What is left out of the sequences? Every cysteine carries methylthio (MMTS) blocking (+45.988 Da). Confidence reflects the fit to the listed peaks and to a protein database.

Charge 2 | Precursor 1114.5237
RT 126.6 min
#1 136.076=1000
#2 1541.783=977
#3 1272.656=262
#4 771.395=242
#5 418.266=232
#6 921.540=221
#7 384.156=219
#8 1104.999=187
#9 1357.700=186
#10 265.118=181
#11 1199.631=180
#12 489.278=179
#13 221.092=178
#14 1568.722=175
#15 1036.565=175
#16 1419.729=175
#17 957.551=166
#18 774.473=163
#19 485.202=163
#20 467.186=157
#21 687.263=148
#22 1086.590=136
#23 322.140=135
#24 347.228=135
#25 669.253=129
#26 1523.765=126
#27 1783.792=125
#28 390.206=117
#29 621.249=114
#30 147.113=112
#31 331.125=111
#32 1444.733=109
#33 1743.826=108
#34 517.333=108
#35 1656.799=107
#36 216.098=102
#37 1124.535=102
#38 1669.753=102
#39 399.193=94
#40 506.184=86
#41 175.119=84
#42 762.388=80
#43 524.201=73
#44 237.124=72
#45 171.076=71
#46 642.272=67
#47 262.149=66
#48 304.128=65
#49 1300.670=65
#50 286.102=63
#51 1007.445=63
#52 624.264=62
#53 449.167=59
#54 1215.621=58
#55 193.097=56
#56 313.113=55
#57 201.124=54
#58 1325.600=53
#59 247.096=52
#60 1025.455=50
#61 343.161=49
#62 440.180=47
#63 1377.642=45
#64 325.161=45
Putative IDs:
  YGYTSDPSGTYDFGSLVATVK, probability 99%
Modified residues: none
Molecular formula: C101H146N22O35
Calculated monoisotopic mass: 2227.0321 Da
Precursor error: +0.3 ppm
Matched intensity: 66%
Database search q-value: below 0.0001
Neutral mass: 2227.033 Da
Order not shown by the fragments: Y1-G2, G14-L16, T19-V20
Explained peaks:
| m/z | ion |
|---|---|
| 136.076 | imm Y |
| 1541.783 | y15 |
| 771.395 | y15(2+) |
| 418.266 | y4 |
| 921.540 | y9 |
| 384.156 | b3 |
| 1357.700 | y13 |
| 265.118 | internal-YT |
| 1199.631 | y11 |
| 221.092 | b2 |
| 1036.565 | y10 |
| 774.473 | y8 |
| 485.202 | b4 |
| 467.186 | b4-18 |
| 687.263 | b6 |
| 322.140 | internal-GYT |
| 347.228 | y3 |
| 669.253 | b6-18 |
| 1523.765 | y15-18 |
| 621.249 | internal-PSGTYD |
| 147.113 | y1 |
| 1444.733 | y14 |
| 1743.826 | y17 |
| 517.333 | y5 |
| 1656.799 | y16 |
| 762.388 | y15-18(2+) |
| 237.124 | internal-YT-28 |
| 304.128 | internal-GYT-18 |
| 1300.670 | y12 |
| 193.097 | a2 |
| 201.124 | internal-SL |
| 343.161 | internal-PSGT |
Likely also present: QSDINTCFGEEGANLIVQSR (2+, m/z 1114.01): y1 175.119, b2 216.098, y2 262.149, b3 331.125, y4 489.278, y9 957.551, y10 1086.590, y12 1272.656, y13 1419.729, y14 1568.722

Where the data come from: Taxon: Gallus gallus. The sample: strain: specific-pathogen-free White Leghorn; material: spleen; time: 4 days post-infection. Proteolysis: trypsin. The spectra were recorded on Q Exactive.